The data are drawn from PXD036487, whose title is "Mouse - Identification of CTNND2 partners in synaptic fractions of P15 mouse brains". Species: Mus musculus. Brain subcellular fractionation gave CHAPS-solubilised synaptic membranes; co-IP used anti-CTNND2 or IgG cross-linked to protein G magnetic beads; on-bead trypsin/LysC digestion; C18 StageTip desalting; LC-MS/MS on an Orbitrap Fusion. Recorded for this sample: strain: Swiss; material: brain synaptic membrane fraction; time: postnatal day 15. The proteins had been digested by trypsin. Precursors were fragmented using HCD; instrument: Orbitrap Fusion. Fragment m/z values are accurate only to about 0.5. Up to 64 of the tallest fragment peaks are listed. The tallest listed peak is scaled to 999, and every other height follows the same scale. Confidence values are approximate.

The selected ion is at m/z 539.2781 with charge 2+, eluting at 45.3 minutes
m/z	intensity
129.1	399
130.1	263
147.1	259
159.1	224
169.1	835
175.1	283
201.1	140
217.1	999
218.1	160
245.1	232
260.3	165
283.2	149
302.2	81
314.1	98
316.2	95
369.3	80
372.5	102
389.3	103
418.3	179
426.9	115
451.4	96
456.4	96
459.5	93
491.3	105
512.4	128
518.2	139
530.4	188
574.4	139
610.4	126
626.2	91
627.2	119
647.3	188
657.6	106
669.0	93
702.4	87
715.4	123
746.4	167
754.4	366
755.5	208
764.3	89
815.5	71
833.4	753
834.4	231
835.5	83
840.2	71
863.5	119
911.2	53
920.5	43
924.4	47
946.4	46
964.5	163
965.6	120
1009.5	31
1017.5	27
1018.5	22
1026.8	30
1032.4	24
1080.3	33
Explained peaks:
mz,ion
147.1,y1
260.3,y2
389.3,y3
518.2,y4
647.3,y5
746.4,y6
833.4,y7
964.5,y8
245.1,b2
129.1,y1-H2O
815.5,y7-H2O
946.4,y8-H2O
314.1,b3-H2O
217.1,a2
530.4,precursor-H2O(2+)
834.4,y7 13C
965.6,y8 13C
Rank 1: LMSVEEELK (0.99)
PTMs: none
Elemental formula: C46H80N10O17S
Monoisotopic mass: 1076.5424 Da
Precursor mass error: -0.7 ppm
Explained intensity: 45%
Cleavages seen: 8 of 8
Protein's organism: Mus musculus
Measured neutral mass: 1076.542 Da
Order not fixed by the main ion series: none